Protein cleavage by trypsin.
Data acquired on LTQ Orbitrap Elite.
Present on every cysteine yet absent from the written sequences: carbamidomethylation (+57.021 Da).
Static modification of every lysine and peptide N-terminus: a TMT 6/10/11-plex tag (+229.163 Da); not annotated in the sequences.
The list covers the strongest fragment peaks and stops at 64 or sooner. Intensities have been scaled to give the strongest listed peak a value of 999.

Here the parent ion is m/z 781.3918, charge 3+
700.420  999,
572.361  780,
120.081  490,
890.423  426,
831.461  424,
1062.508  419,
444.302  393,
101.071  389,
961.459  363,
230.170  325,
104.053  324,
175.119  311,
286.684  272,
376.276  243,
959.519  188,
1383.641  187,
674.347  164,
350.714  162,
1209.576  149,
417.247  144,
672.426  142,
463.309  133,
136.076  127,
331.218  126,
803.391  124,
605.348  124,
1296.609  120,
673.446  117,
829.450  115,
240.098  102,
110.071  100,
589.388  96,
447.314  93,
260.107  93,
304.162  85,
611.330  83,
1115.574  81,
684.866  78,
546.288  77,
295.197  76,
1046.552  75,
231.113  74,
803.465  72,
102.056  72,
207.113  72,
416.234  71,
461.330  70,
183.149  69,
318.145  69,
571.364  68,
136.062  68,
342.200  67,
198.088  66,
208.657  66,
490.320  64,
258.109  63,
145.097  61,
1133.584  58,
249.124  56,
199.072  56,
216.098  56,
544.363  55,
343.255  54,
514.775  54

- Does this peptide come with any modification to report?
  Modifications to report: none.

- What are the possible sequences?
  TIQQMQSSFTASEQELER, 99%

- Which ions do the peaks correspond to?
  * 175.119 = y1
* 304.162 = y2
* 417.247 = y3
* 546.288 = y4
* 674.347 = y5
* 803.391 = y6
* 890.423 = y7
* 961.459 = y8
* 1062.508 = y9
* 1209.576 = y10
* 1296.609 = y11
* 1383.641 = y12
* 331.218 = b1
* 444.302 = b2
* 572.361 = b3
* 700.420 = b4
* 831.461 = b5
* 959.519 = b6
* 1046.552 = b7
* 1133.584 = b8
* 1115.574 = b8-H2O
* 544.363 = a3
* 672.426 = a4
* 803.465 = a5
* 198.088 = int. QS-H2O
* 216.098 = int. QS
* 231.113 = int. FT-H2O
* 240.098 = int. EQ-H2O
* 249.124 = int. FT
* 258.109 = int. EQ
* 260.107 = int. QM
* 101.071 = imm(Q)
* 102.056 = imm(E)
* 104.053 = imm(M)
* 120.081 = imm(F)
* 230.170 = tag ion